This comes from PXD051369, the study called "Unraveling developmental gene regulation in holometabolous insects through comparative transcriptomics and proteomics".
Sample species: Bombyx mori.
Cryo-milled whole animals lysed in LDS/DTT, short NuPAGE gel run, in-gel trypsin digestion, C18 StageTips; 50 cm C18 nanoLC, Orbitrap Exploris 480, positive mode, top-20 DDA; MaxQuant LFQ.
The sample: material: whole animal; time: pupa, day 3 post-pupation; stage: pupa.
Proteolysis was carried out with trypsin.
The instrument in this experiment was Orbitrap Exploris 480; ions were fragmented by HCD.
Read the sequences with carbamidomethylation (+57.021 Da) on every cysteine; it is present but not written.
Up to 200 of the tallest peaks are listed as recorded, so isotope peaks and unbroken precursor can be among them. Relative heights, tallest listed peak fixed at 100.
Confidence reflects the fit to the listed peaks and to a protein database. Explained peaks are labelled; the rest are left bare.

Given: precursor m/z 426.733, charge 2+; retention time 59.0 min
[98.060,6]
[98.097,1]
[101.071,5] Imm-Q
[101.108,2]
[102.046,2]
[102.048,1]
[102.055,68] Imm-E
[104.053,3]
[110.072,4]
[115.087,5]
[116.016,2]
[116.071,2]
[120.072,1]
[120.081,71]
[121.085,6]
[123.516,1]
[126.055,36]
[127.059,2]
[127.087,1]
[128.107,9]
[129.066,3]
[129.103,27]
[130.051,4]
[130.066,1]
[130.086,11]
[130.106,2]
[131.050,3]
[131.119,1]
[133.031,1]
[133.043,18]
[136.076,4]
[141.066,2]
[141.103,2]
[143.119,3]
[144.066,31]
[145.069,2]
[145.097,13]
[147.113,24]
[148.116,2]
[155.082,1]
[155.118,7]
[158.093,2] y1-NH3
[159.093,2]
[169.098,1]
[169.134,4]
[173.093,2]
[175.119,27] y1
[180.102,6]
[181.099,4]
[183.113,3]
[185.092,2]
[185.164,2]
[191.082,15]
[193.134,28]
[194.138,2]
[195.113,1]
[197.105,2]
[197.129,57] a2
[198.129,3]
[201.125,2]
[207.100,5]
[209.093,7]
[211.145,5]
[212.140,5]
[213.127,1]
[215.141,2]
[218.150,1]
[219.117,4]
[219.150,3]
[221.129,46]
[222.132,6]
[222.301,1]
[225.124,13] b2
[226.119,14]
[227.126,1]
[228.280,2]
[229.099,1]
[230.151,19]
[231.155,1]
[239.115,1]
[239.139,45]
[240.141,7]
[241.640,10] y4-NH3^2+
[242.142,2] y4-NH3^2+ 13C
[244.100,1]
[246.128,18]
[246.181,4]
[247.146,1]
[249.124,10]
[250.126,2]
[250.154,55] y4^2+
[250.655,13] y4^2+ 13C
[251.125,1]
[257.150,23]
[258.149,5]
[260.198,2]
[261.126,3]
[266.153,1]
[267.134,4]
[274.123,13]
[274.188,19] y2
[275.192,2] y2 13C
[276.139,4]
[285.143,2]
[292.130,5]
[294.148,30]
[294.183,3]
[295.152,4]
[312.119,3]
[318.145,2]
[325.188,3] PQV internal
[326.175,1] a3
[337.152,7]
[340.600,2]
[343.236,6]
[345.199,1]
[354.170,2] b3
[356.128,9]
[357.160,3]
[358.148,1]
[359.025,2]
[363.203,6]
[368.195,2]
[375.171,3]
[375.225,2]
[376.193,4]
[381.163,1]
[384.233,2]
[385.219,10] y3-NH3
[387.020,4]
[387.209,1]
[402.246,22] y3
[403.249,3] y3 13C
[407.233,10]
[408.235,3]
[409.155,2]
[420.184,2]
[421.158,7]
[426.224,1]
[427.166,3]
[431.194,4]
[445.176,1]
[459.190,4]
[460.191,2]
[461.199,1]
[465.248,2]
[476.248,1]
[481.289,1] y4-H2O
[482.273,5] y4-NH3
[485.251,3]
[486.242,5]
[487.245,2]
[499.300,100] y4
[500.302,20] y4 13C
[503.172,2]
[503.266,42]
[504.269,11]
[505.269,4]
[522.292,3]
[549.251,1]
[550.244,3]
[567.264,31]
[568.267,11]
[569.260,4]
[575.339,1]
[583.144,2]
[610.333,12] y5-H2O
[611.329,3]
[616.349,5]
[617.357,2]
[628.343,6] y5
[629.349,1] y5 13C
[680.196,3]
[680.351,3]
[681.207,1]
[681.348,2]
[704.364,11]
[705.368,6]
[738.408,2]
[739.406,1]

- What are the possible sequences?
  (pyro)-QLEPQVR
Confidence: 98%